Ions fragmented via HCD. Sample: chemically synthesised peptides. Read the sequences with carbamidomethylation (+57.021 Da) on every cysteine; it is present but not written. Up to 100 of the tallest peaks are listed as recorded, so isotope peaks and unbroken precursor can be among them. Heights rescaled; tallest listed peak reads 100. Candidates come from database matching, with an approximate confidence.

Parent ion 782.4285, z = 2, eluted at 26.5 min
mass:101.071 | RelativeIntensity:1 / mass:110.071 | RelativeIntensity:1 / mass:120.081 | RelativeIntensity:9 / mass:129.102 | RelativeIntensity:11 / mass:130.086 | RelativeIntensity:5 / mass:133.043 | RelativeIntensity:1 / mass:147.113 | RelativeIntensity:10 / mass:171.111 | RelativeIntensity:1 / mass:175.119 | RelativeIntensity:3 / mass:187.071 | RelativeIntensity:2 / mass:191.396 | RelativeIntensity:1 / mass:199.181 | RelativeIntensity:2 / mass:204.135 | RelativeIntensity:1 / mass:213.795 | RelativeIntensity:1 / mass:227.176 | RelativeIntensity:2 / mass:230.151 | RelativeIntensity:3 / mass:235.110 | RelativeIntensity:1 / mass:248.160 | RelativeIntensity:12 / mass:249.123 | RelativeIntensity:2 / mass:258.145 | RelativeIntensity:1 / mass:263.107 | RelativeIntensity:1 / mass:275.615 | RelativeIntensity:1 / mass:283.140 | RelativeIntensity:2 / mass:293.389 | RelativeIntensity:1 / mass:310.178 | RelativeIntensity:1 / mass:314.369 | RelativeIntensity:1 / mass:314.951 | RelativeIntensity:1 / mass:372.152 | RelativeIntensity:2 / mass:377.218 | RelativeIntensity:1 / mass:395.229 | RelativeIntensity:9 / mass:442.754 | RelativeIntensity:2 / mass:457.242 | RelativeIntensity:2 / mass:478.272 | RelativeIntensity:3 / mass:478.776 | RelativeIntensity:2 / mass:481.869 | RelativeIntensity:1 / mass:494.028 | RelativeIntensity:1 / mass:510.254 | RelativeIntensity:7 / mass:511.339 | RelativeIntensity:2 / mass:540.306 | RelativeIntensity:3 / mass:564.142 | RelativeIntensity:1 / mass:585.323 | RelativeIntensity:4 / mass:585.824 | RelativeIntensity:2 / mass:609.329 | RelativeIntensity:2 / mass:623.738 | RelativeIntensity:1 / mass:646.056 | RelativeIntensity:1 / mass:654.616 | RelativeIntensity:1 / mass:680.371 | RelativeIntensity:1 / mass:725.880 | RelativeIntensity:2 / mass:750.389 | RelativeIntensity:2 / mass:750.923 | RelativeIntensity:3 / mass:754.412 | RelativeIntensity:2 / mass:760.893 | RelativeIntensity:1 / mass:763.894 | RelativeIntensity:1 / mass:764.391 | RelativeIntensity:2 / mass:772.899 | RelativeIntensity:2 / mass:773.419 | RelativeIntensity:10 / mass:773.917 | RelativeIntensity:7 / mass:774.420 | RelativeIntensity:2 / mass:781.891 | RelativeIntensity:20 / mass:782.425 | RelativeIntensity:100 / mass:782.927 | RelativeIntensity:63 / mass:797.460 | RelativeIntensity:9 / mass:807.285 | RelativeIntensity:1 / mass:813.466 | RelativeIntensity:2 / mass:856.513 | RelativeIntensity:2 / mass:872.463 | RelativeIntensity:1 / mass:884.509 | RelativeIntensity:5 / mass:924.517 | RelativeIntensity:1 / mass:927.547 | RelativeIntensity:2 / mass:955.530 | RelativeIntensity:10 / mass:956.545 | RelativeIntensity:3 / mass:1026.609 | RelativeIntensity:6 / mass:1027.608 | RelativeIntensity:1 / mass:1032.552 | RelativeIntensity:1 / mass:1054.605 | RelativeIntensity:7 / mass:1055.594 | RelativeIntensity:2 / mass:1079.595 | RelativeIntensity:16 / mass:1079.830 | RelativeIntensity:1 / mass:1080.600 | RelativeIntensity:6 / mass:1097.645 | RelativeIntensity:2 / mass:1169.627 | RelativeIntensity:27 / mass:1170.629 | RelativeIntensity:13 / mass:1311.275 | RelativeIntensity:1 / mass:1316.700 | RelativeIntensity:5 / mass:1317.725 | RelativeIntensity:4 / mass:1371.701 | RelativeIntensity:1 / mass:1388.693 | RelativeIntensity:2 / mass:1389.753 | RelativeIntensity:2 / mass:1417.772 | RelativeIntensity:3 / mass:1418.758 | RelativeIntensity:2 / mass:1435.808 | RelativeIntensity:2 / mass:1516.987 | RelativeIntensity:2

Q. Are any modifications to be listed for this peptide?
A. No, nothing to report.

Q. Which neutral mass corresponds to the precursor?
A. It is 1562.842 Da, since (m/z − 1.00728) × 2 gives that value.

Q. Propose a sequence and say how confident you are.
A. ILQRGSGTAAVDFTK
Chance of being right: 99%

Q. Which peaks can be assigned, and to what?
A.
1169.627 → b12+
1170.629 → b12+ 13C
248.160 → y2+
129.102 → y1-H2O+
773.419 → p-H2O++
147.113 → y1+
955.530 → b10+
395.229 → y3+
120.081 → immonium F
510.254 → y4+
773.917 → p-H2O++ 13C
1054.605 → b11+
1026.609 → a11+
1316.700 → b13+
130.086 → y1-NH3+
884.509 → b9+
585.323 → b12++
1417.772 → b14+
230.151 → y2-H2O+
478.272 → b10++
609.329 → y5+
442.754 → b9++
478.776 → b10++ 13C
1389.753 → a14+
725.880 → y14++
249.123 → FT internal
227.176 → b2+
813.466 → b8+
927.547 → a10+
585.824 → b12++ 13C
199.181 → a2+
511.339 → b4+
774.420 → p-H2O++ 13C2
377.218 → y3-H2O+
1027.608 → a11+ 13C
680.371 → y6+
101.071 → immonium Q

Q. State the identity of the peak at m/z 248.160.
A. m/z 248.160 is assigned as y2+, that is, the last 2 residues (TK), charge 1+.

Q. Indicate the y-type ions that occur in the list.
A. y1, y2, y3, y4, y5, y6 and y14.

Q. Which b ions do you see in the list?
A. b2, b4, b8, b9, b10, b11, b12, b13 and b14.

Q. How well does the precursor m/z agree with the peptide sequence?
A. Against the calculated m/z of 782.4281, the error is +0.5 ppm.